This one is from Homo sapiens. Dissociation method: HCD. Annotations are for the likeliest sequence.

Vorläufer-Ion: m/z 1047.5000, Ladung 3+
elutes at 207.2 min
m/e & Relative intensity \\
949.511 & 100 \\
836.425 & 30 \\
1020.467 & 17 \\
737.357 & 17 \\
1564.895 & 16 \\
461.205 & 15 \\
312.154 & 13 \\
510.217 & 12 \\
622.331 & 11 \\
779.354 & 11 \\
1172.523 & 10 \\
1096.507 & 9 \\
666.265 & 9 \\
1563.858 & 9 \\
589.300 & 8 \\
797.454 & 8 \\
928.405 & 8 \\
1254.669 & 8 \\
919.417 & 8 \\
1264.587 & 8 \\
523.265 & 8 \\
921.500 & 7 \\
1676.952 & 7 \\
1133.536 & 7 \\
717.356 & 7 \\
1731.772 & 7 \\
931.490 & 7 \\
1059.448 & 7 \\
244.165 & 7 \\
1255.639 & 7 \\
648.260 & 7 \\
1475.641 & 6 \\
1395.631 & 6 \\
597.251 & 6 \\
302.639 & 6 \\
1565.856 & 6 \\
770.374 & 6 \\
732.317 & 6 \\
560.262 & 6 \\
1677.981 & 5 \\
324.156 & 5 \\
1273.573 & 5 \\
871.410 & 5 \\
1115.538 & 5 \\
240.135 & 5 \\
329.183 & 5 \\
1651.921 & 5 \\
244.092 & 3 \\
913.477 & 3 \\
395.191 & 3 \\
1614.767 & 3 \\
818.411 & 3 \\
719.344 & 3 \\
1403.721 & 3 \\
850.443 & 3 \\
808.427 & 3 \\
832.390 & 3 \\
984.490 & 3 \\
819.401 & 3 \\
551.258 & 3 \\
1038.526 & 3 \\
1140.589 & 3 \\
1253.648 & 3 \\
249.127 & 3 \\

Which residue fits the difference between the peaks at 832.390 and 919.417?
Between the peaks lies a gap of 87.027, matching serine (S), for which the residue mass is 87.032.

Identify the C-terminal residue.
M, methionine.

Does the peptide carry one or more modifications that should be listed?
Modifications to report: none.

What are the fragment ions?
249.127 is y2, 461.205 is y4, 589.300 is y5, 717.356 is y6, 832.390 is y7, 919.417 is y8, 1020.467 is y9, 1264.587 is y11, 1395.631 is y12, 1096.507 is y20^2+, 523.265 is b5, 622.331 is b6, 737.357 is b7, 836.425 is b8, 949.511 is b9, 1115.538 is y10-H2O, 719.344 is b7-H2O, 818.411 is b8-H2O, 819.401 is b8-NH3, 931.490 is b9-H2O, 1255.639 is b12-NH3, 1614.767 is b16-H2O, 808.427 is a8, 244.092 is internal DQ, 312.154 is internal PDV, 324.156 is internal PPE, 395.191 is internal PPEA, 510.217 is internal PPEAD, 597.251 is internal PPEADS

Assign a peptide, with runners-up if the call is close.
HSNALVDVLPPEADSSIMMLTSDQKPDVM
P(correct): 0.99